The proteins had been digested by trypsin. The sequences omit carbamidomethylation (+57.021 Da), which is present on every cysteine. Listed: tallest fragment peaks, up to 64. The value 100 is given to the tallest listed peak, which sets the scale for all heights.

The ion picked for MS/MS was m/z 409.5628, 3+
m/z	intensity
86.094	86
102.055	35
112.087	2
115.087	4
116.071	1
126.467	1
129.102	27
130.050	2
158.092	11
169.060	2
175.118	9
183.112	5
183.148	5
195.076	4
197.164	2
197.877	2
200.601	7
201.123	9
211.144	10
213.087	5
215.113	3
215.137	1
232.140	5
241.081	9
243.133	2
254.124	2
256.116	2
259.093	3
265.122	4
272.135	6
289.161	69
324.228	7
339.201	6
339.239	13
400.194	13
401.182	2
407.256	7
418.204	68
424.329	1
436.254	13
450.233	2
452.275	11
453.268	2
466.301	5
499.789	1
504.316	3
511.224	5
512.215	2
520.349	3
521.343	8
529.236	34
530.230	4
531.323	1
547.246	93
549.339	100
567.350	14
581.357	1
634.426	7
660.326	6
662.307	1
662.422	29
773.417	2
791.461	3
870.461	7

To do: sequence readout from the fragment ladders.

The precursor at m/z 409.5628, charge 3+, has a neutral mass of 1225.667 Da.

y ladder, read from the C-terminal end, beginning with water plus a proton (19.018):
y1 175.118: +156.100 = R
y2 232.140: +57.022 = G
y3 289.161: +57.021 = G
y4 418.204: +129.043 = E
y5 547.246: +129.042 = E
y6 660.326: +113.080 = L/I
y7 773.417: +113.091 = L/I
y8 870.461: +97.044 = P
Difference between MH+ and the last y ion: 356.21 = an unresolved gap

So far the sequence reads (356.21 Da)PLLEEGGR, with masses in place of the unread parts. L = Leu or Ile.

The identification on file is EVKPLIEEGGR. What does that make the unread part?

356.21 = EVK (calculated 356.206)
Peptide mass: 1225.667 Da (calculated).

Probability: 99%
Interpreted peaks: [(549.339, "b5-H2O"), (547.246, "y5"), (86.094, "imm L/I"), (289.161, "y3"), (418.204, "y4"), (102.055, "a1"), (529.236, "y5-H2O"), (662.422, "b6-H2O"), (567.350, "b5"), (436.254, "b4-H2O"), (400.194, "y4-H2O"), (339.239, "internal KPL"), (158.092, "y1-NH3"), (211.144, "internal PL"), (175.118, "y1"), (241.081, "internal EE-H2O"), (201.123, "a2"), (324.228, "internal PLI"), (200.601, "y4-H2O++"), (870.461, "y8"), (272.135, "y3-NH3"), (660.326, "y6"), (339.201, "b3-H2O"), (183.148, "internal PL-CO"), (232.140, "y2"), (265.122, "y5-H2O++"), (215.113, "y2-NH3"), (259.093, "internal EE"), (791.461, "b7-H2O"), (773.417, "y7"), (243.133, "internal IE"), (453.268, "internal PLIE"), (401.182, "y4-NH3"), (112.087, "imm R-NH3"), (215.137, "internal IE-CO"), (499.789, "y9++")]